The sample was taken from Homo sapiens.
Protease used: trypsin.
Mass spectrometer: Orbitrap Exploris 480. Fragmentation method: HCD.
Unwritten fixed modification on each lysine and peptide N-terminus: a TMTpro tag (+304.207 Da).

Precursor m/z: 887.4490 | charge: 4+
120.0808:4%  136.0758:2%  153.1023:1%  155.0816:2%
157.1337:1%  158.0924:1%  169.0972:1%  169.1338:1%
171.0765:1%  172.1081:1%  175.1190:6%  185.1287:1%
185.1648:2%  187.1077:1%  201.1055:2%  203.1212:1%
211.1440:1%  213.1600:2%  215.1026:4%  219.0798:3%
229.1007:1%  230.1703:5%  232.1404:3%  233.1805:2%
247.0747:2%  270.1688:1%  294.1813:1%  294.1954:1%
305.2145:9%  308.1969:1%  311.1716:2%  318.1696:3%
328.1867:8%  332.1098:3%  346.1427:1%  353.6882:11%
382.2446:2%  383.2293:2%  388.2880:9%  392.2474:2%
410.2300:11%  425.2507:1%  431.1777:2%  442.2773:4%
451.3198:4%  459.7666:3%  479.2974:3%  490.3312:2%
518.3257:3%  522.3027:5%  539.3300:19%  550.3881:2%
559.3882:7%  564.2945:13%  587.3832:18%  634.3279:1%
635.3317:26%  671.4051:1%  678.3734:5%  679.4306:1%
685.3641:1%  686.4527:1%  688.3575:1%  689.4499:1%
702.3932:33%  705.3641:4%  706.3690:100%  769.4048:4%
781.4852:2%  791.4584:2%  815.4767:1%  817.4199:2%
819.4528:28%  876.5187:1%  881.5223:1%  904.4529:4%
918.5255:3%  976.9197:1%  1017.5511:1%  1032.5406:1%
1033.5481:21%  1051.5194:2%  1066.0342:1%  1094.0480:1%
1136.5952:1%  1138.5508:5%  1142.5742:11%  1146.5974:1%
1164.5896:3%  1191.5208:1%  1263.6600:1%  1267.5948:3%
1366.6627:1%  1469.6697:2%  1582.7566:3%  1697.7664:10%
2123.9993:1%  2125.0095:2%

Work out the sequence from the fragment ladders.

The precursor at m/z 887.4490 with charge 4+ has a neutral mass of 3545.767 Da.

y ladder as read from the C-terminus, with water plus a proton (19.018) as the base:
y1 175.1190: +156.1012 = R
y2 232.1404: +57.0214 = G
y4 442.2773: +210.1369 = a gap that may be L/I + P (this step gives no order)
y5 539.3300: +97.0527 = P
y6 702.3932: +163.0632 = Y
y7 817.4199: +115.0267 = D
y8 904.4529: +87.0330 = S
y9 1051.5194: +147.0665 = F
y10 1138.5508: +87.0314 = S
y11 1267.5948: +129.0440 = E
y12 1366.6627: +99.0679 = V
y13 1469.6697: +103.0070 = C
y15 1697.7664: +228.0967 = a gap that may be D + L/I, or E + V, or M + P, or N + N (this step gives no order)
Delta (MH+ - last y): 1849.01 = residues left unassigned

b series (read from the N-terminus; start 1.007, a proton):
b1 392.2474: +391.2401 = S with the terminal +304.21
b3 564.2945: +172.0471 = a gap that may be D + G (this step gives no order)
b4 635.3317: +71.0372 = A
b5 706.3690: +71.0373 = A
b6 819.4528: +113.0838 = L/I
b7 918.5255: +99.0727 = V
b8 1033.5481: +115.0226 = D
b9 1164.5896: +131.0415 = M
b10 1263.6600: +99.0704 = V

From b 1263.6600, y 1697.7664 and the neutral mass: 586.36 = residues left unassigned

These singly charged ions give only part of the sequence: S(172.0471 Da)AALVDMV(586.36 Da)(228.0967 Da)CVESFSDYP(210.1369 Da)GR. Each L may be isoleucine.

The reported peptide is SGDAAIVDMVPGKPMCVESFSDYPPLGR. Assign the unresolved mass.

172.0471 Da is GD, whose residues add up to 172.048.
586.36 Da is PGK[TMTpro], whose residues add up to 586.376.
228.0967 Da is PM, whose residues add up to 228.093.
210.1369 Da is PL, whose residues add up to 210.137.
Its calculated mass is 3545.785 Da, and the precursor gives 3545.767.

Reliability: high, 99%
Fragment assignments: [(706.3690, "b5"), (702.3932, "y6"), (819.4528, "b6"), (635.3317, "b4"), (1033.5481, "b8"), (539.3300, "y5"), (587.3832, "internal-PGK"), (564.2945, "b3"), (1142.5742, "y18^2"), (1697.7664, "y15"), (305.2145, "intact tag"), (328.1867, "internal-IVD"), (175.1190, "y1"), (522.3027, "y5-17"), (1138.5508, "y10"), (678.3734, "a5"), (215.1026, "internal-VD"), (442.2773, "y4"), (120.0808, "immonium F"), (904.4529, "y8"), (1164.5896, "b9"), (332.1098, "internal-PMC"), (1267.5948, "y11"), (918.5255, "b7"), (232.1404, "y2"), (219.0798, "internal-DM-28"), (1051.5194, "y9"), (136.0758, "immonium Y"), (817.4199, "y7"), (490.3312, "internal-GK"), (247.0747, "internal-DM"), (791.4584, "a6"), (155.0816, "internal-PG"), (201.1055, "internal-PM-28"), (185.1648, "internal-IV-28"), (1469.6697, "y13"), (213.1600, "internal-IV"), (431.1777, "internal-PMCV"), (392.2474, "b1"), (1263.6600, "b10"), (425.2507, "y4-17"), (157.1337, "internal-AI-28"), (229.1007, "internal-PM"), (1094.0480, "y17^2"), (1366.6627, "y12"), (346.1427, "internal-VDM"), (685.3641, "y6-17"), (187.1077, "internal-VD-28"), (686.4527, "internal-VPGK"), (158.0924, "y1-17"), (308.1969, "internal-PPL"), (270.1688, "y5^2"), (185.1287, "internal-AI"), (211.1440, "internal-PL"), (815.4767, "internal-PGKPM"), (688.3575, "b5-18"), (1136.5952, "a9")]